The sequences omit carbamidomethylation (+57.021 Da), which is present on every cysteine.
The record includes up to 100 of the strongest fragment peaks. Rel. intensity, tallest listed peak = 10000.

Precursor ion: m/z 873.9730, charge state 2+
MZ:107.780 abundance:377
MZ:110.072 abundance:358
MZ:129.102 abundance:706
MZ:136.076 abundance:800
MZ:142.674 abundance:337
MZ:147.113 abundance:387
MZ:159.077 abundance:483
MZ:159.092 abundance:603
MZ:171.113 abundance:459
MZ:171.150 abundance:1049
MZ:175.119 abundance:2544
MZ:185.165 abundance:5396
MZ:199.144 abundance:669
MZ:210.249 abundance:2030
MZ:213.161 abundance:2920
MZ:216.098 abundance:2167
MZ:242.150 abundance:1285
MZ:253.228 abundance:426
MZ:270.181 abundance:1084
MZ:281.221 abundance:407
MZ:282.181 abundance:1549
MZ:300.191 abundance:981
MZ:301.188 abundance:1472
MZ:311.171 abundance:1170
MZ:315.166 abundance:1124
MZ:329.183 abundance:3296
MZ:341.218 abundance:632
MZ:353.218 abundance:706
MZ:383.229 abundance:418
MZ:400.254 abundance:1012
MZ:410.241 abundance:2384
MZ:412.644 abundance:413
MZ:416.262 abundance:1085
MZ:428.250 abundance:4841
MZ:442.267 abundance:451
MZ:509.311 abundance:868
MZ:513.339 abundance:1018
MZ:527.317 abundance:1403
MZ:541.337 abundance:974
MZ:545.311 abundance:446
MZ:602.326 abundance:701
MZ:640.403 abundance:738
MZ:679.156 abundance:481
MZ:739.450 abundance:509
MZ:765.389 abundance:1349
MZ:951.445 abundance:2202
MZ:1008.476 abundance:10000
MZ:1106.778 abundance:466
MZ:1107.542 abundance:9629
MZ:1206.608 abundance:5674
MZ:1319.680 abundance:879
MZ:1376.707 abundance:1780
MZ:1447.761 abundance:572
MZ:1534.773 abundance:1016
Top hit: VISAGLVVGGEYGEGALR
Posterior probability: 99%
Molecular formula: C77H127N21O25 | Precursor error: +0.1 ppm | Bonds covered: 13 of 17 | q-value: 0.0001 | Protein: Ysc84 actin-binding domain-containing protein (H16_A0495, Q0KEC6) | Taxon: Cupriavidus necator | Precursor neutral mass: 1745.931 Da
Annotated peaks: 136.076 [imm. Y] | 159.077 [int(SA)] | 171.113 [int(GL)] | 171.150 [int(VV-28)] | 175.119 [y1] | 185.165 [a2] | 199.144 [int(VV)] | 213.161 [b2] | 216.098 [int(SAG)] | 242.150 [int(AGL)] | 270.181 [int(GLV)] | 282.181 [b3-18] | 300.191 [b3] | 329.183 [int(ISAG)] | 341.218 [int(AGLV)] | 353.218 [b4-18] | 400.254 [a5] | 410.241 [b5-18] | 416.262 [y4] | 428.250 [b5] | 513.339 [a6] | 541.337 [b6] | 545.311 [y5] | 602.326 [y6] | 640.403 [b7] | 765.389 [y7] | 951.445 [y9] | 1008.476 [y10] | 1107.542 [y11] | 1206.608 [y12] | 1319.680 [y13] | 1376.707 [y14] | 1447.761 [y15] | 1534.773 [y16]

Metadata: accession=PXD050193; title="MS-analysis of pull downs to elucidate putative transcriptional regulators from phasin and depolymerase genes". The sample comes from Cupriavidus necator H16. The sample: strain: Re2058/pCB113 (derived from H16); material: promoter pull-down eluate from crude protein extract; medium: mineral salts medium with canola oil and urea; treatment: promoter DNA pull-down. The protein sample was treated with trypsin for digestion. Instrument | Q Exactive HF. Multiply charged fragments may be listed at their singly charged m/z, since the data were charge-deconvoluted.